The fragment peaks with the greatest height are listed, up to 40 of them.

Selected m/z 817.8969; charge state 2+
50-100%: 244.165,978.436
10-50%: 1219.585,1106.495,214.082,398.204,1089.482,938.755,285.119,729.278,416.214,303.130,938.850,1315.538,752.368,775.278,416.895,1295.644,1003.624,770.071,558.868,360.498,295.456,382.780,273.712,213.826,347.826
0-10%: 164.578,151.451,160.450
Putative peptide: SGSALLQSQSSTEDPK
Match confidence: 90%
PTMs: none
Bonds covered: 5 of 15
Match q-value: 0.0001
Source protein: E3 ubiquitin-protein ligase BRE1A (Rnf20, Q5DTM8)
Species: Mus musculus
Measured neutral mass: 1633.779 Da
Ions assigned:
* 244.165 = y2
* 978.436 = y9
* 1106.495 = y10
* 1219.585 = y11
* 303.130 = b4
* 416.214 = b5
* 214.082 = b3-H2O
* 285.119 = b4-H2O
* 398.204 = b5-H2O

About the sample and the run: This sample is of Mus musculus origin. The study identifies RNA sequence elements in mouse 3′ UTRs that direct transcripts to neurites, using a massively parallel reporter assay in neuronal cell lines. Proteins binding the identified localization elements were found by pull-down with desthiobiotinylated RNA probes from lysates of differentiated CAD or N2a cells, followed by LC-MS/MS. Digestion: trypsin. Mass spectrometer used: Q Exactive HF. Fragment peaks have been charge-reduced to 1+ wherever their charge could be determined.